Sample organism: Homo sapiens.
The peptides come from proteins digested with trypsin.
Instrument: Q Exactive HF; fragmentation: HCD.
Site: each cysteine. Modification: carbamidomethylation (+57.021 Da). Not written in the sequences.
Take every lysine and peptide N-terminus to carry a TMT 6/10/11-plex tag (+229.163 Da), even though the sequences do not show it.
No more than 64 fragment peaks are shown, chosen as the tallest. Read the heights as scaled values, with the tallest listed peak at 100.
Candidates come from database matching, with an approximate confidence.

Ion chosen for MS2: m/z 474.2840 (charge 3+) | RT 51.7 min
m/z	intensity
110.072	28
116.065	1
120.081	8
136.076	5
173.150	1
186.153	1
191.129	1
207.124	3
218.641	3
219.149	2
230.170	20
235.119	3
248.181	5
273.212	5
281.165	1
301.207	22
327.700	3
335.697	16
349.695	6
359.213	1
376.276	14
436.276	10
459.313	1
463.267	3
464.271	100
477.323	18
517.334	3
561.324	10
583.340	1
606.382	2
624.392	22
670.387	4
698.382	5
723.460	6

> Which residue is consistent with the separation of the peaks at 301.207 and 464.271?
The peaks are 163.064 apart, matching tyrosine (Y) with residue mass 163.063.

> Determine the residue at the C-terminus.
Lysine, i.e. K.

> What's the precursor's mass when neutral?
That works out to 1419.830 Da: (m/z − 1.00728) × 3.

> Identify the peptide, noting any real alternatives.
AYPHVFTK, probability 99%

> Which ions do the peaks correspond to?
y1: 376.276
y2: 477.323
y3: 624.392
y4: 723.460
b1: 301.207
b2: 464.271
b3: 561.324
b4: 698.382
b4(2+): 349.695
y2-H2O: 459.313
y3-H2O: 606.382
a1: 273.212
a2: 436.276
a4: 670.387
int PH-CO: 207.124
int PH: 235.119
imm H: 110.072
imm F: 120.081
imm Y: 136.076
tag ion: 230.170

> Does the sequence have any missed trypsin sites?
Missed sites: 0.